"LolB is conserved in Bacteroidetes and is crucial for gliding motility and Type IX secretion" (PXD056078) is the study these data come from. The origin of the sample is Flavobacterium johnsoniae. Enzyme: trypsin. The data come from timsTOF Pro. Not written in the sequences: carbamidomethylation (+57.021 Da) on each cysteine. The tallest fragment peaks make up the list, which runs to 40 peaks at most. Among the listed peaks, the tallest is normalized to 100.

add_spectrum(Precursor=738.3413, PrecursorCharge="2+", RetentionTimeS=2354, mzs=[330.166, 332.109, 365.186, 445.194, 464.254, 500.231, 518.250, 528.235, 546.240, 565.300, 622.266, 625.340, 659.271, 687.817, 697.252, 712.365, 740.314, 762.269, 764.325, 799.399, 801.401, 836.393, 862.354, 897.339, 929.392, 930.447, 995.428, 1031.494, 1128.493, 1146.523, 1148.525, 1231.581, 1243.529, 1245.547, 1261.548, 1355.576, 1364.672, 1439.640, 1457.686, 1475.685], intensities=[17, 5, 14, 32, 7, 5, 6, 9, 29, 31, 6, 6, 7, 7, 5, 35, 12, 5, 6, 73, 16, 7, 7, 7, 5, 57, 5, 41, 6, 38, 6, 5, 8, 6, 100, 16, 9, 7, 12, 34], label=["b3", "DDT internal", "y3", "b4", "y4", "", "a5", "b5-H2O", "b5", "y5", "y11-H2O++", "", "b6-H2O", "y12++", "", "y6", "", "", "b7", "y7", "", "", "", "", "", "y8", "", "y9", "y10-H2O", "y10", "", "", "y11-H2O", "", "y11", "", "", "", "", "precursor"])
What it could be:
1. TLDDTMSFTVMSK [99%]
Chemical formula: C62H102N14O23S2
Calculated mass: 1474.6684 Da
Precursor error: -0.2 ppm
Explained intensity: 80%
Bond coverage: 10 of 12
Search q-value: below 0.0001
From protein: Predicted metalloprotease, contains C-terminal PDZ domain (SAMN05444388_105107, A0A1M5NS18)
Position in protein: 382-394
Species: Flavobacterium johnsoniae
Order taken from the database: M11-K13